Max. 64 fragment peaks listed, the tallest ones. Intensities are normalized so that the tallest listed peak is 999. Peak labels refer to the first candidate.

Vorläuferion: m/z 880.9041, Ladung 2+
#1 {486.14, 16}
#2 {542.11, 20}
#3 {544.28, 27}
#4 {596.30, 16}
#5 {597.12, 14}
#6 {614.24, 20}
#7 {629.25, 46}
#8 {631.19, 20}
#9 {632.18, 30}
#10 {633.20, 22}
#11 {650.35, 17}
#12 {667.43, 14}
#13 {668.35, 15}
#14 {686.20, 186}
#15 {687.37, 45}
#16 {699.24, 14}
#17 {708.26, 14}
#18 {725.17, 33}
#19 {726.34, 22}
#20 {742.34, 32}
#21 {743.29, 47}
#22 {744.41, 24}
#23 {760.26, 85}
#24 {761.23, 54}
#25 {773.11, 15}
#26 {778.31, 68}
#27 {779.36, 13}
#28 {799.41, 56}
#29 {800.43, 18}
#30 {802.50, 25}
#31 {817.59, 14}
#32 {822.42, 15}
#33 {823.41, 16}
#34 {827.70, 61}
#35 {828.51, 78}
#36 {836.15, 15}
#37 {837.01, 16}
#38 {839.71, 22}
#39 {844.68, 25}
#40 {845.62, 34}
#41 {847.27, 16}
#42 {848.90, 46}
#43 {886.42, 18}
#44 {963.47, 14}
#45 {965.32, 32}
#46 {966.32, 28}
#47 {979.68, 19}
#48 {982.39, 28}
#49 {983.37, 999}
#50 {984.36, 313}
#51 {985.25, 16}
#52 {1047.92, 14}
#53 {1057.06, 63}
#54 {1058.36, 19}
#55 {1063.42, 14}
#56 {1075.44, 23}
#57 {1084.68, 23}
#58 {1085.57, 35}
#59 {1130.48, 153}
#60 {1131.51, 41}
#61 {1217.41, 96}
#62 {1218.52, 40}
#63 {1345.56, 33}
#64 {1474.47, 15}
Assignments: 629.25 = y5 | 686.20 = y6 | 799.41 = y7 | 983.37 = y9 | 1130.48 = y10 | 1217.41 = y11 | 1345.56 = y12 | 544.28 = b5 | 631.19 = b6 | 778.31 = b7 | 1075.44 = b10 | 965.32 = y9-H2O | 614.24 = b6-NH3 | 760.26 = b7-H2O | 687.37 = y6 iso1 | 779.36 = b7 iso1 | 800.43 = y7 iso1 | 984.36 = y9 iso1 | 1131.51 = y10 iso1 | 1218.52 = y11 iso1
Plausible peptides:
- TGQEQSFPSLGSC[+57.0215]NSR[+6.0201]: 0.99
Modifications: carbamidomethylation on C13 and a heavy SILAC label on R16
Mass error: +2.6 ppm
Bonds covered: 7 of 15
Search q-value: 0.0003
From protein: tRNA (32-2'-O)-methyltransferase regulator THADA (THADA, Q6YHU6)
Measured neutral mass: 1759.794 Da
Residues whose order the peaks leave open: T1-E4, P8-S9, S12-R16

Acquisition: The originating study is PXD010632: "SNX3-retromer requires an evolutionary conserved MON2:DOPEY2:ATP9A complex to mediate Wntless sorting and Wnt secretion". The sample was obtained from Homo sapiens. Sample conditions: strain: RPE-1; material: cell lysate; extract: GFP nanotrap immunoprecipitation; silac channels: GFP (light), GFP-SNX3 (medium), GFP-SNX12 (heavy). The protease here was trypsin. The instrument in this experiment was LTQ Orbitrap Velos; ions were fragmented by CID. Expect fragment mass errors of up to 0.5 m/z.